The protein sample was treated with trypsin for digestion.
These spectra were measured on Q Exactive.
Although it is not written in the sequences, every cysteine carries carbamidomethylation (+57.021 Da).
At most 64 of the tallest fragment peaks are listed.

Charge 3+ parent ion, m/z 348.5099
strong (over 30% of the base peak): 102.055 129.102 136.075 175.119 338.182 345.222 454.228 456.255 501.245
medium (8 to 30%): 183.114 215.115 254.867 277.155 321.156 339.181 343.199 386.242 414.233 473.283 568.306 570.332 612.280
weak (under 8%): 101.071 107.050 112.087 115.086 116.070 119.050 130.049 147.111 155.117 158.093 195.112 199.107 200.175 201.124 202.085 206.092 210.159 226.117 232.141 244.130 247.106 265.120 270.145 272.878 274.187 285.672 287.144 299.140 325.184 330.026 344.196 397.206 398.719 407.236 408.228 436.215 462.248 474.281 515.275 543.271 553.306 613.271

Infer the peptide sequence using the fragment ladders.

Taking the precursor at m/z 348.5099 with its charge of 3+, we get a neutral mass of 1042.508 Da.

Beginning at water plus a proton (19.018), read the y ions from the C-terminus:
y1 175.119: +156.101 = R
y2 338.182: +163.063 = Y
y3 501.245: +163.063 = Y
Whole peptide (MH+) minus the last y ion: 542.27 = an unresolved gap

b series from the N-terminal end, starting value H+ (1.007):
b? 343.199: +342.192 = a gap, perhaps R + W
b? 414.233: +71.034 = A
b? 543.271: +129.038 = E
Last b ion to MH+ minus water: 482.23 = an unresolved gap

These singly charged ions give only part of the sequence: <gap 342.192>AEYYR.

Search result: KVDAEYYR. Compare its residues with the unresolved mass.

- KVD: calculated 342.190, observed 342.192
Whole peptide: calculated 1042.508 Da, measured 1042.508.

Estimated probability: 0.99
Ion assignments: [(175.12, "y1"), (338.18, "y2"), (501.25, "y3"), (343.20, "b3"), (414.23, "b4"), (543.27, "b5"), (158.09, "y1-NH3"), (321.16, "y2-NH3"), (612.28, "y4-H2O"), (210.16, "b2-H2O"), (325.18, "b3-H2O"), (397.21, "b4-NH3"), (199.11, "b4-NH3 2+"), (200.18, "a2"), (386.24, "a4"), (102.06, "immonium E"), (112.09, "immonium R-NH3"), (136.08, "immonium Y")]